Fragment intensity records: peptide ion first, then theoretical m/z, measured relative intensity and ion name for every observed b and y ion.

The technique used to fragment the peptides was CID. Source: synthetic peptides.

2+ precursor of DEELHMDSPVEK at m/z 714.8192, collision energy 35
245.08 140 b2
276.16 70 y2
374.12 280 b3
375.22 30 y3
471.72 310 y8^2
472.28 350 y4
479.18 10 b8^2
487.20 90 b4
527.71 20 b9^2
528.26 290 y9^2
559.31 919 y5
577.25 20 b10^2
592.78 210 y10^2
624.26 490 b5
641.77 80 b11^2
657.31 500 y11^2
674.34 549 y6
755.30 320 b6
805.38 919 y7
870.33 849 b7
942.43 999 y8
957.36 210 b8
1054.41 20 b9
1055.52 200 y9
1153.48 210 b10
1184.56 50 y10
1282.53 270 b11

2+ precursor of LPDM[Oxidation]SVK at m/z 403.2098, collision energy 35
147.11 10 y1
211.14 40 b2
326.17 30 b3
346.67 999 y6^2
480.25 30 y4
595.28 190 y5
659.31 30 b6
692.33 400 y6

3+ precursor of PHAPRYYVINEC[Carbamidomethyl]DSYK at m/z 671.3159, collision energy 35
235.12 180 b2
306.16 20 b3
397.21 70 y3
443.22 60 b7^2
458.18 20 y7^2
492.76 80 b8^2
512.24 10 y4
514.72 20 y8^2
549.30 80 b9^2
606.32 70 b10^2
750.86 20 b12^2
801.31 50 y6
805.37 10 y12^2
808.37 90 b13^2
851.89 30 b14^2
853.90 420 y13^2
885.44 30 b7
889.41 999 y14^2
915.35 140 y7
933.42 50 b15^2
957.94 120 y15^2
984.51 80 b8
1028.44 60 y8
1097.59 30 b9
1127.50 10 y9

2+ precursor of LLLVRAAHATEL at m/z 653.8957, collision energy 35
227.18 30 b2
261.14 20 y2
340.26 30 b3
362.19 40 y3
433.23 40 y4
434.74 10 y8^2
437.78 160 b8^2
439.33 50 b4
473.30 160 b9^2
484.27 40 y9^2
523.83 410 b10^2
540.81 110 y10^2
570.29 170 y5
588.35 999 b11^2
595.43 470 b5
597.35 180 y11^2
641.33 30 y6
666.47 30 b6
712.36 30 y7
737.50 280 b7
868.46 70 y8
874.56 270 b8
945.60 230 b9
967.53 60 y9
1046.65 40 b10
1080.62 60 y10

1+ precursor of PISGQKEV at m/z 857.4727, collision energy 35
247.13 12 y2
298.18 50 b3
355.20 37 b4
375.22 87 y3
483.26 487 b5
503.28 25 y4
560.30 125 y5
611.35 999 b6
647.34 662 y6
740.39 687 b7
760.42 62 y7

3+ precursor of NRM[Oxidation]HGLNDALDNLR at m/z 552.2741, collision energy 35
175.12 34 y1
271.15 52 b2
278.13 103 b4^2
288.20 52 y2
306.64 448 b5^2
363.18 413 b6^2
402.25 344 y3
418.19 69 b3
420.20 344 b7^2
465.74 69 y8^2
477.71 964 b8^2
513.23 964 b9^2
517.27 810 y4
522.28 17 y9^2
555.25 34 b4
569.77 276 b10^2
612.27 138 b5
619.32 121 y11^2
627.29 327 b11^2
630.36 999 y5
684.31 103 b12^2
692.84 34 y12^2
701.39 792 y6
725.35 86 b6
740.85 103 b13^2
770.89 17 y13^2
816.42 431 y7
930.46 568 y8
1043.55 69 y9
1100.57 69 y10

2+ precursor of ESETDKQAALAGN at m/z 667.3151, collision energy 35
261.12 105 y3
345.65 70 b6^2
374.20 123 y4
409.68 18 b7^2
445.24 105 y5
447.17 53 b4
516.28 105 y6
537.26 421 b10^2
559.28 210 y11^2
562.20 158 b5
572.78 736 b11^2
601.29 999 b12^2
602.79 175 y12^2
644.34 596 y7
772.43 53 y8
818.35 70 b7
887.46 53 y9
889.39 175 b8
960.43 228 b9
988.51 53 y10
1073.51 508 b10
1144.55 105 b11
1201.57 53 b12

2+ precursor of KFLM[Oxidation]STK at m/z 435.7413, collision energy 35
147.11 50 y1
248.16 25 y2
276.17 50 b2
335.19 50 y3
362.69 62 b6^2
371.69 62 y6^2
389.25 25 b3
482.23 62 y4
536.29 25 b4
595.31 412 y5
623.32 25 b5
724.37 112 b6
742.38 999 y6

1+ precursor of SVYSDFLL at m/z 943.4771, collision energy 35
350.17 55 b3
552.23 66 b5
594.31 77 y5
699.30 428 b6
757.38 198 y6
812.38 999 b7